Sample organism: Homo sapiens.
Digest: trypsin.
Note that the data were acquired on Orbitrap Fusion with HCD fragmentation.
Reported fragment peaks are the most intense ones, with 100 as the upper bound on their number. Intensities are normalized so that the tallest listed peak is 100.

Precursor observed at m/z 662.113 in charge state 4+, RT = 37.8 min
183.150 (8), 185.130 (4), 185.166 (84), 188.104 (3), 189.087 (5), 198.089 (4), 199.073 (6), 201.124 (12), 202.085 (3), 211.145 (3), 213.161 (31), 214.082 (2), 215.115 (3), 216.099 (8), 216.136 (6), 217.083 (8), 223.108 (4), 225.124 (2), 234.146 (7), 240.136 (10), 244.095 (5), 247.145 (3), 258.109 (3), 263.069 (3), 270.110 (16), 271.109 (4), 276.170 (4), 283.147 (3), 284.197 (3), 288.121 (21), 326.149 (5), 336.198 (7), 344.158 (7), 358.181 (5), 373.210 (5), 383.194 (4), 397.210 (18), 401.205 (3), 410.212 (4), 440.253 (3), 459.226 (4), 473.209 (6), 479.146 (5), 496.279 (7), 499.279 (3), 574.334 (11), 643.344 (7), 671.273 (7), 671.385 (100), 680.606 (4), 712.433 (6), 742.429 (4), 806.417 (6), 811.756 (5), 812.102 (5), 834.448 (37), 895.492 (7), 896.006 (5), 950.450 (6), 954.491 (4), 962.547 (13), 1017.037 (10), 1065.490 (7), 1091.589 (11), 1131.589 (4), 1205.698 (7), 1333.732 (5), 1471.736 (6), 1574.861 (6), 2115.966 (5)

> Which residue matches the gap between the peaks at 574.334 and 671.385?
Difference 97.051, in line with proline (P) (residue mass 97.053).

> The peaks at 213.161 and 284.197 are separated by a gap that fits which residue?
Subtraction gives 71.036, which matches the residue mass of alanine (A) (71.037).

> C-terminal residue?
R (arginine).

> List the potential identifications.
VIATDINESKLQELEKYPGIQTR
Chance of being right: 99%

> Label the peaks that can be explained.
| m/z | ion |
|---|---|
| 185.130 | int(IA) |
| 185.166 | a2 |
| 189.087 | int(TD-CO) |
| 199.073 | int(TD-H2O) |
| 213.161 | b2 |
| 216.099 | int(NE-CO) |
| 216.136 | int(SK) |
| 217.083 | int(TD) |
| 244.095 | int(NE) |
| 258.109 | int(QE) |
| 270.110 | int(ATD-H2O) |
| 276.170 | y2 |
| 284.197 | b3 |
| 288.121 | int(ATD) |
| 336.198 | y6++ |
| 401.205 | int(IATD) |
| 574.334 | y5 |
| 671.385 | y6 |
| 811.756 | y21+++ |
| 834.448 | y7 |
| 895.492 | y15++ |
| 962.547 | y8 |
| 1017.037 | y17++ |
| 1091.589 | y9 |
| 1333.732 | y11 |
| 1574.861 | y13 |

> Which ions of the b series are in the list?
b2 and b3.

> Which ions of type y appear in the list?
y2, y5, y6, y7, y8, y9, y11, y13, y15, y17 and y21.

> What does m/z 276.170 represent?
m/z 276.170 is identified as y2, representing the last 2 residues (TR), charge 1+.